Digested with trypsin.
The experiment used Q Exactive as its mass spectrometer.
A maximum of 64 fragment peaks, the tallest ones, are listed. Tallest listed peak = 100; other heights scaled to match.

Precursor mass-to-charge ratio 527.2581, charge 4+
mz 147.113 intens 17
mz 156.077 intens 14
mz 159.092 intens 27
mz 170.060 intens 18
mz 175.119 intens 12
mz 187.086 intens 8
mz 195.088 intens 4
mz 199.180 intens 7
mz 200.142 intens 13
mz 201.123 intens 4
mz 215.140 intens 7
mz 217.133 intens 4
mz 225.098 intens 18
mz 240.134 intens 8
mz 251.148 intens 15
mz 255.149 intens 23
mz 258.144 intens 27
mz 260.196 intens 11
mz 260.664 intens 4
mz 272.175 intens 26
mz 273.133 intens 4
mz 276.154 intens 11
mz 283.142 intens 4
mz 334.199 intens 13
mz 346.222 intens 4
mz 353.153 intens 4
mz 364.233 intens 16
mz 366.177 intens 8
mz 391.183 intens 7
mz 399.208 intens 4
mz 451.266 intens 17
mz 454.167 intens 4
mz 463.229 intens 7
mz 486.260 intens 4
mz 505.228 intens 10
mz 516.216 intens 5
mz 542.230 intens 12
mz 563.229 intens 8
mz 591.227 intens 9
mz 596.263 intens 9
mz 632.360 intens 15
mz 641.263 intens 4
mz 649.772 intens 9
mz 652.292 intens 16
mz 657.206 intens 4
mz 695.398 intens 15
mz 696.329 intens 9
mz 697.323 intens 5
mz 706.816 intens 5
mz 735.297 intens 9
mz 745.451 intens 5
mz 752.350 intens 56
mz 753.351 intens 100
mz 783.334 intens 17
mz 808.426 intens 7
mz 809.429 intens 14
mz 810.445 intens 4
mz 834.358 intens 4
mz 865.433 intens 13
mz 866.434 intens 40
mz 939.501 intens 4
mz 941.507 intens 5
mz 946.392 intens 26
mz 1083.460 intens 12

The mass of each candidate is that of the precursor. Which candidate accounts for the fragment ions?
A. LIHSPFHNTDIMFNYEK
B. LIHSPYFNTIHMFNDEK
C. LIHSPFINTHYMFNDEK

C, LIHSPFINTHYMFNDEK.

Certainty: 0.99
Fragment assignments:
  147.113 y1
  187.086 y3-H2O++
  199.180 a2
  217.133 b4-H2O++
  258.144 y2-H2O
  276.154 y2
  346.222 b3-H2O
  364.233 b3
  391.183 y3
  451.266 b4
  505.228 y4
  516.216 internal NTHY
  542.230 y8++
  641.263 y10-NH3++
  649.772 y10++
  652.292 y5
  695.398 b6
  697.323 y11-H2O++
  783.334 y6
  946.392 y7
  1083.460 y8